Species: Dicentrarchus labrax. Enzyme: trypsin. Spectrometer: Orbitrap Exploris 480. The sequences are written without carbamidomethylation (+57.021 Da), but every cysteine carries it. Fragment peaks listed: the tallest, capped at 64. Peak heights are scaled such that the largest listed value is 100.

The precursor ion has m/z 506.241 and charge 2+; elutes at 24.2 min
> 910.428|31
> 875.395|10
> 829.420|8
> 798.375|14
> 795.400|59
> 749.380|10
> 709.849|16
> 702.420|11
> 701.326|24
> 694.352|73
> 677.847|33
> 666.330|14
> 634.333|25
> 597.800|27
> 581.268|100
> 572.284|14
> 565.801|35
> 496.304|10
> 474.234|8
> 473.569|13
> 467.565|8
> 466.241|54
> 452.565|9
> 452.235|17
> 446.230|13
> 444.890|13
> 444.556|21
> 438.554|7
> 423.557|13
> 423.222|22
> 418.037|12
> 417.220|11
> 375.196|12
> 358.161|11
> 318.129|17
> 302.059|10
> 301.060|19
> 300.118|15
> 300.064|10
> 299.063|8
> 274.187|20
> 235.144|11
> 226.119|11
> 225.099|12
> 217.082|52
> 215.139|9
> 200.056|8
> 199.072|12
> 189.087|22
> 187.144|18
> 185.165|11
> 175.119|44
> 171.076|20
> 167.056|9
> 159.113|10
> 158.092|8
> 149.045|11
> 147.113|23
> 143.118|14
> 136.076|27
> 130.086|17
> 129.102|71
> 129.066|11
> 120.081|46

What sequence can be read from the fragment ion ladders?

Precursor m/z 506.241 at 2+ works out to 1010.467 Da neutral mass.

From a start of water plus a proton (19.018), the y ions read from the C-terminal end:
y1 175.119: +156.101 = R
y3 466.241: +291.122 = a gap consistent with Q + Y
y4 581.268: +115.027 = D
y5 694.352: +113.084 = L/I
y6 795.400: +101.048 = T
y7 910.428: +115.028 = possibly D
Between the last y ion and the whole peptide (MH+): 101.05 = T

b ions, from the N-terminus, starting at a proton (1.007):
b2 217.082: +216.075 = a gap consistent with D + T, or E + S
b3 318.129: +101.047 = T

Sequence with mass gaps: T[115.028]TLD[291.122]R. Read L as L or I.

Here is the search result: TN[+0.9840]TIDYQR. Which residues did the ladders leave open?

N[+0.9840] accounts for the 115.028 gap (calc. 115.027).
YQ accounts for the 291.122 gap (calc. 291.122).
Whole peptide: calculated 1010.467 Da, measured 1010.467.

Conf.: 98%
Peak labels: y4 (581.268) | y5 (694.352) | y6 (795.400) | y3 (466.241) | b2 (217.082) | y1 (175.119) | y7 (910.428) | imm Y (136.076) | a2 (189.087) | b3 (318.129) | b3-H2O (300.118) | b2-H2O (199.072) | y1-NH3 (158.092) | b2-NH3 (200.056)